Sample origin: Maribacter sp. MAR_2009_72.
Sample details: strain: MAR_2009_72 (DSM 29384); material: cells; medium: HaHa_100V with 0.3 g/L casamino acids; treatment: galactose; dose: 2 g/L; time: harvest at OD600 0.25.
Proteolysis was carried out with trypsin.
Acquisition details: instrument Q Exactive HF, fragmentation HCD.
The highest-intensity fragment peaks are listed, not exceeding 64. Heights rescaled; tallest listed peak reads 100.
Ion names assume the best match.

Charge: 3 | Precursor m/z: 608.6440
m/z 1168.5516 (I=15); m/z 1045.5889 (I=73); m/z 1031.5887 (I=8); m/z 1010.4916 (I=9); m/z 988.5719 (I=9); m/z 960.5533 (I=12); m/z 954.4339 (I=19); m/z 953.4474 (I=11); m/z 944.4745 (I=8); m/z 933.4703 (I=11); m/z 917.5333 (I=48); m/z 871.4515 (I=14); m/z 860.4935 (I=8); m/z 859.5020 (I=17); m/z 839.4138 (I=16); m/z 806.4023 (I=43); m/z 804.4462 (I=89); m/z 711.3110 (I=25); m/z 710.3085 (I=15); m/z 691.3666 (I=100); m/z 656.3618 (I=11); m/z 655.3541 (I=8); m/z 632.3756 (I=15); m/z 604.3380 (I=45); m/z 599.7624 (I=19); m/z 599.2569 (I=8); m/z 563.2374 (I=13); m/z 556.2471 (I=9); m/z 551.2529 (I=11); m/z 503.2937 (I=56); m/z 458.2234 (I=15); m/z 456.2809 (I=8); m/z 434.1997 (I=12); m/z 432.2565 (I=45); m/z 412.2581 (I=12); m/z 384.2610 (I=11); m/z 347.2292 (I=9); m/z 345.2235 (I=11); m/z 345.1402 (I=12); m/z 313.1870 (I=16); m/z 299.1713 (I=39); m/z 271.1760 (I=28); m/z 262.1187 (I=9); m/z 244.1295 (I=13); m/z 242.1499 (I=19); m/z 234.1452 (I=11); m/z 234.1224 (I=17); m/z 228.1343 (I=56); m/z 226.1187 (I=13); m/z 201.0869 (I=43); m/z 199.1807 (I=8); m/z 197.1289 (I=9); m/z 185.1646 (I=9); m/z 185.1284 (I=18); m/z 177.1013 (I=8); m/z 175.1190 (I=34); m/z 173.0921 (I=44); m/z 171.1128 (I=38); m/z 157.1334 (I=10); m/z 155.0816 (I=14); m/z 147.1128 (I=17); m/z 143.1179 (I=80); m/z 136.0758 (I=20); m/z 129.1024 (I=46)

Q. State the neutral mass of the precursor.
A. Neutral mass = 3 × (m/z − 1.00728) = 1822.910 Da.

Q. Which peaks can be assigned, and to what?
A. [(173.0921, "a2"), (175.1190, "y1"), (201.0869, "b2"), (271.1760, "y2-NH3"), (345.2235, "y3"), (432.2565, "y4"), (456.2809, "LDKV internal"), (503.2937, "y5"), (604.3380, "y6"), (656.3618, "b6"), (691.3666, "y7"), (806.4023, "y8"), (871.4515, "b9"), (1010.4916, "y10"), (1168.5516, "y12")]

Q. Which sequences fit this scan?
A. AELDKVSAGFDSTASGLR
Posterior probability: 99%

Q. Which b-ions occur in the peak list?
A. b2, b6 and b9.

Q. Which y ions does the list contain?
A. y1, y3, y4, y5, y6, y7, y8, y10 and y12.